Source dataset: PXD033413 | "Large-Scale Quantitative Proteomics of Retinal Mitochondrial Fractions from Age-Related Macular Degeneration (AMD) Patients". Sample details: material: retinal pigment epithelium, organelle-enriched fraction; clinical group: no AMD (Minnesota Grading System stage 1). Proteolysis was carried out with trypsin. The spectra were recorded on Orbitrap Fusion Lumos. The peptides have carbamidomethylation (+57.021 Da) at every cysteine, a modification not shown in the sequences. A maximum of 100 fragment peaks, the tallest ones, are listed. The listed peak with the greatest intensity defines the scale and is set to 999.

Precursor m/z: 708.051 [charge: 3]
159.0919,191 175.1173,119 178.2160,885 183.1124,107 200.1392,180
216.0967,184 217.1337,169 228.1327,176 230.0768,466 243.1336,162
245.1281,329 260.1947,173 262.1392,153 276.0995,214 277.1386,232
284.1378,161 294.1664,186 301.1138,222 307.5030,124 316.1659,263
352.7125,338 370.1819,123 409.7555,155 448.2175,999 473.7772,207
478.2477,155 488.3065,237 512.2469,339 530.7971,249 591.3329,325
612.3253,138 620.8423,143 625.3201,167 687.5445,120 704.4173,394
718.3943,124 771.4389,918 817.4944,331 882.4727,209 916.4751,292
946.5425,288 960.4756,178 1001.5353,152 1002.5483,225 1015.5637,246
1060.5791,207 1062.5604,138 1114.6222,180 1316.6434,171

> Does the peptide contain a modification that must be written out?
None to report.

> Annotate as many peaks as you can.
y2 260.1947, y4 488.3065, y6 771.4389, y8 1062.5604, b2 294.1664, b4 478.2477, b5 591.3329, b6 704.4173, b6++ 352.7125, b7 817.4944, b8 946.5425, b8++ 473.7772, b9 1060.5791, b9++ 530.7971, b10++ 612.3253, y7-NH3 882.4727, b2-NH3 277.1386, internal PWLD 512.2469, imm. W 159.0919

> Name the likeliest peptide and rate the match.
HRPSLLLENYQPWLDLK (0.99)

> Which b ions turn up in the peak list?
b2, b4, b5, b6, b7, b8, b9 and b10.

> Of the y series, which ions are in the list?
y2, y4, y6 and y8.

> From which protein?
Sorting nexin-14 (SNX14, Q9Y5W7), residues 112 to 128.